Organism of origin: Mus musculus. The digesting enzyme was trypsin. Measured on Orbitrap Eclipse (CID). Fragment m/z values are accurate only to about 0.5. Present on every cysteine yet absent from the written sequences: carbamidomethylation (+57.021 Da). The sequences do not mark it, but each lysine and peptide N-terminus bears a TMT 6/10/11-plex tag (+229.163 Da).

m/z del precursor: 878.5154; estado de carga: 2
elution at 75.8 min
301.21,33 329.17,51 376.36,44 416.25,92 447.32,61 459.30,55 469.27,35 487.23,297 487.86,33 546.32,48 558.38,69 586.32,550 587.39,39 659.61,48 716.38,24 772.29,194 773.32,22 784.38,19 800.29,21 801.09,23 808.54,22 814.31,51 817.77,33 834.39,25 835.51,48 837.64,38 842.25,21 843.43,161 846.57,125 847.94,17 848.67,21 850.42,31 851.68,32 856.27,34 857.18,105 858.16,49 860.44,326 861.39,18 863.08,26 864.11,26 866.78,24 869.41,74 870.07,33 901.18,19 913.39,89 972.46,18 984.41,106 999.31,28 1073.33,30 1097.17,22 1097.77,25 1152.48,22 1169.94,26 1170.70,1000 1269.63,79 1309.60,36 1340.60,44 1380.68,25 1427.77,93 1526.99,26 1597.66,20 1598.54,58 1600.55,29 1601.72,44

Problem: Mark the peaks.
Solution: 376.36 is y1 +K, 447.32 is y2 +A, 546.32 is y3 +V, 772.29 is y5 +PE, 843.43 is y6 +A, 972.46 is y7 +E, 1170.70 is y9 +PT, 1269.63 is y10 +V, 1427.77 is y12 +SA, 329.17 is b1 +V, 416.25 is b2 +S, 487.23 is b3 +A, 586.32 is b4 +V, 784.38 is b6 +PT, 913.39 is b7 +E, 984.41 is b8 +A, 1309.60 is b11 +PEV, 1380.68 is b12 +A, 469.27 is b3-H2O, 301.21 is a1, 459.30 is a3, 558.38 is a4, 869.41 is precursor-H2O++, 587.39 is b4 M+1, 773.32 is y5 M+1

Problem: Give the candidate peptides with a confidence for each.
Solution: VSAVPTEAPEVAK (confidence 99%)